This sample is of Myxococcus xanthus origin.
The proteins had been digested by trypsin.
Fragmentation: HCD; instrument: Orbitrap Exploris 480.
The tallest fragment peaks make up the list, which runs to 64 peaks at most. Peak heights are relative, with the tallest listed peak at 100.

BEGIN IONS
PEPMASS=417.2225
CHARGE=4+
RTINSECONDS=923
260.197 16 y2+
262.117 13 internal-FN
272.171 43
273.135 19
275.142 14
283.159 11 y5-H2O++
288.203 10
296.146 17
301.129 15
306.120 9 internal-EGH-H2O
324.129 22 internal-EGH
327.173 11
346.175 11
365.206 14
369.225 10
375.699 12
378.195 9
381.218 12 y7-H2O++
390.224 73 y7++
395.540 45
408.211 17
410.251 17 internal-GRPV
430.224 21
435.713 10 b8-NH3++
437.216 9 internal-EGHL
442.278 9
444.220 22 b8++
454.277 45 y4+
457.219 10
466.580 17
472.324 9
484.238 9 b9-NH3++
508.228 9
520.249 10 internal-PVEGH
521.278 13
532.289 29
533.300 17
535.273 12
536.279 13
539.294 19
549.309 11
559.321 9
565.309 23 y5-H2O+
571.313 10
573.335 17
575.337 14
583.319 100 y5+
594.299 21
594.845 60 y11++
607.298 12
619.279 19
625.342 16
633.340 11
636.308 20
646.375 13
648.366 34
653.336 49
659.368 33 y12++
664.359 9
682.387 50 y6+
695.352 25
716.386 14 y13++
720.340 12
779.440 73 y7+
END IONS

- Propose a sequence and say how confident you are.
  #1 SFNEGRPVPVEGHLK [0.99]

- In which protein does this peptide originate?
  Immunity MXAN-0049 protein domain-containing protein (MXAN_0847, Q1DE14), residues 39 to 53.